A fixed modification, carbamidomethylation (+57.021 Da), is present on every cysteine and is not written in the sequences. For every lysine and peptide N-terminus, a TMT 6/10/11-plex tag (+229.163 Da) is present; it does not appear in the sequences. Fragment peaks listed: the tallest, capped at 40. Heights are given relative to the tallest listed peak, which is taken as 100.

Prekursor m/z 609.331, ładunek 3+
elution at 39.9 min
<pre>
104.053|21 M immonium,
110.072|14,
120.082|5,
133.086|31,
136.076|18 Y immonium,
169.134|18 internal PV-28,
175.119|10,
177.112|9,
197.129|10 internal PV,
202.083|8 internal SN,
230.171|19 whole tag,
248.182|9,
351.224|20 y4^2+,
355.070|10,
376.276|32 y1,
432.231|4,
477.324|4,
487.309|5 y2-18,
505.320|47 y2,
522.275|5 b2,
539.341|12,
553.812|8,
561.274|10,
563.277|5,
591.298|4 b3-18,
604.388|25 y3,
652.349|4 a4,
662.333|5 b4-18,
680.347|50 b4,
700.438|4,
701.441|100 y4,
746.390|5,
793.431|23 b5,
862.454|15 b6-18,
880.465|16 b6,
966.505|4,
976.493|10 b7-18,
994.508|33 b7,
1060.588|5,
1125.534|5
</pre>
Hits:
* EYSALSNMPVEK: 0.99
Mods: only the fixed ones
Formula: C75[13C]8H134N16[15N]2O25S
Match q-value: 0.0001

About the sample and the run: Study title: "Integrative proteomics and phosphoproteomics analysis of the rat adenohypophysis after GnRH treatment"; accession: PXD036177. The sample was taken from Rattus norvegicus. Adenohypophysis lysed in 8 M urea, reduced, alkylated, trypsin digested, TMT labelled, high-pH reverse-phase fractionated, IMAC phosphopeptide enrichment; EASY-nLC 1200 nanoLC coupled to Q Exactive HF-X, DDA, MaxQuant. Recorded for this sample: material: adenohypophysis; multiplexed conditions: negative control and GnRH (gonadorelin) treated. The proteins had been digested by trypsin. Fragmentation technique: HCD.